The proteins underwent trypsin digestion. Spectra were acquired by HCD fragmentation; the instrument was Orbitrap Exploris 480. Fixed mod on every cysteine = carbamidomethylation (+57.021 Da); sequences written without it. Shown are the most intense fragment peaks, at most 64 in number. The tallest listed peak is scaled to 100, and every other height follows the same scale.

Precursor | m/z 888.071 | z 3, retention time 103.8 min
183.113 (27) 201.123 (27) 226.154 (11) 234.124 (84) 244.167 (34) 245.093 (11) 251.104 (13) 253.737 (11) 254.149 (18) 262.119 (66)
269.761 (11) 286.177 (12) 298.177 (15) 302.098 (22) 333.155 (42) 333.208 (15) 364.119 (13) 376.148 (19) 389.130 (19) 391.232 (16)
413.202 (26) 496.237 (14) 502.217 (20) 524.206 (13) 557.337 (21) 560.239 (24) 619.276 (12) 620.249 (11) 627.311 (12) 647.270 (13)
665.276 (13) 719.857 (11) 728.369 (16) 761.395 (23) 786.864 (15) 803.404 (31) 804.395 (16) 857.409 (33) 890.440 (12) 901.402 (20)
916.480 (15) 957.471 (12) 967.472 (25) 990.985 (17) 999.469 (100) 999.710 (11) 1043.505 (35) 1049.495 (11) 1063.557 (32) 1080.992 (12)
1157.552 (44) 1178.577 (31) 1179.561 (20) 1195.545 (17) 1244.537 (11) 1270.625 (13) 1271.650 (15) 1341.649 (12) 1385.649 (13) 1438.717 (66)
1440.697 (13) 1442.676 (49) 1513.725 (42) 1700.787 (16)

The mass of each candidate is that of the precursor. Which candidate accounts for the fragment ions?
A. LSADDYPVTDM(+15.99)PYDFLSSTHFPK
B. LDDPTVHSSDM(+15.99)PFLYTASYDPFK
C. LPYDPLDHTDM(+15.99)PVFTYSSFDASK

A; LSADDYPVTDM(+15.99)PYDFLSSTHFPK.

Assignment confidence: firm
Fragment matches:
  244.167 y_2 +PK
  391.232 y_3 +F
  803.404 y_7
  916.480 y_8 +L
  1063.557 y_9 +F
  1178.577 y_10 +D
  1341.649 y_11 +Y
  1438.717 y_12 +P
  719.857 y_12^2
  1700.787 y_14 +DM(+15.99)
  901.402 y_15^2 +T
  999.469 y_17^2 +PV
  1080.992 y_18^2 +Y
  201.123 b_2 +LS
  502.217 b_5 +ADD
  665.276 b_6 +Y
  226.154 y_2-18
  967.472 y_17-64^2
  183.113 b_2-18
  254.149 b_3-18
  647.270 b_6-18
  298.177 int. PVT
  302.098 int. ADD
  364.119 int. TDM(+15.99)
  376.148 int. DYP
  389.130 int. SADD
  413.202 int. PVTD
  560.239 int. PVTDM(+15.99)